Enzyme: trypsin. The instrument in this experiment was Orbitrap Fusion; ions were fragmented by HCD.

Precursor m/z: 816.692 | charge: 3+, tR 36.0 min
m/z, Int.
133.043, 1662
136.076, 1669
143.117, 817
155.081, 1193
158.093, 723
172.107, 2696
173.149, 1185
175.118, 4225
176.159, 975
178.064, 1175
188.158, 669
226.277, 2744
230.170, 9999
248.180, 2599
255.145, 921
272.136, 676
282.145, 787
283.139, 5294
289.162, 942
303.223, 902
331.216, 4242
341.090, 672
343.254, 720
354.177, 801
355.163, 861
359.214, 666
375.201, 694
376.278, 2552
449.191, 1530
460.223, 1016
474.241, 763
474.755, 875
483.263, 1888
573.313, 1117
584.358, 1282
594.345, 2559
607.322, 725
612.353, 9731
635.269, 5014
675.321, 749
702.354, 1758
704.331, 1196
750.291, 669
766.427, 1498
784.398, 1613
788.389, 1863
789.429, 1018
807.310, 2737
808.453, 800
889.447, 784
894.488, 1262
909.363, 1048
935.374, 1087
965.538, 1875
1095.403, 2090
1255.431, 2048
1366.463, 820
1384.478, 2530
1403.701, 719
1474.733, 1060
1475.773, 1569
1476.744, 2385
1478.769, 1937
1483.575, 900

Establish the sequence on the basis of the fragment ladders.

The neutral mass is 2447.054 Da for the 3+ precursor at m/z 816.692.

Stepping through the y ions from the C-terminus, beginning from water plus a proton (19.018):
y1 175.118: +156.100 = R
y2 289.162: +114.044 = N
y3 449.191: +160.029 = C(+57.02)
y4 635.269: +186.078 = W
y5 750.291: +115.022 = D
y6 807.310: +57.019 = G
y7 935.374: +128.064 = Q
y8 1095.403: +160.029 = C(+57.02)
y9 1255.431: +160.028 = C(+57.02)
y10 1384.478: +129.047 = E
MH+ minus the last y ion: 1063.58 = a gap, not read here

b ladder from the N-terminus, baseline proton = 1.007:
b1 331.216: +330.209 = T with the terminal +229.16
b ion 612.353: +281.137 = a gap, not read here
b ion 766.427: +154.074 = possibly G + P (order not shown)
b ion 894.488: +128.061 = Q

Across the two ladders, b 894.488 to the complement of y 1384.478: 170.10 = possibly A + V, or G + L/I (order not shown)

So far the sequence reads [TMT6plex]-T(281.137 Da)(154.074 Da)Q(170.10 Da)EC[Carbamidomethyl]C[Carbamidomethyl]QGDWC[Carbamidomethyl]NR, with masses in place of the unread parts.

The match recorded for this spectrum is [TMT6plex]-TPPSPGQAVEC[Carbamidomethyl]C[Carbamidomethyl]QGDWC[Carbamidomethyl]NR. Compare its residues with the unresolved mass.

281.137: PPS, 281.138 by calculation
154.074: PG, 154.074 by calculation
170.10: AV, 170.106 by calculation
The peptide's calculated mass is 2447.062 Da.

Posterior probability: 99%
Ions assigned:
133.043 Imm-C(cam)
155.081 int(PG)
158.093 y1-NH3
175.118 y1
230.170 intact tag
272.136 y2-NH3
282.145 int(PPS)
283.139 int(PGQ)
289.162 y2
303.223 a1
331.216 b1
354.177 int(PGQA)
449.191 y3
584.358 a4
594.345 b4-H2O
612.353 b4
635.269 y4
750.291 y5
766.427 b6
807.310 y6
894.488 b7
935.374 y7
1095.403 y8
1255.431 y9
1366.463 y10-H2O
1384.478 y10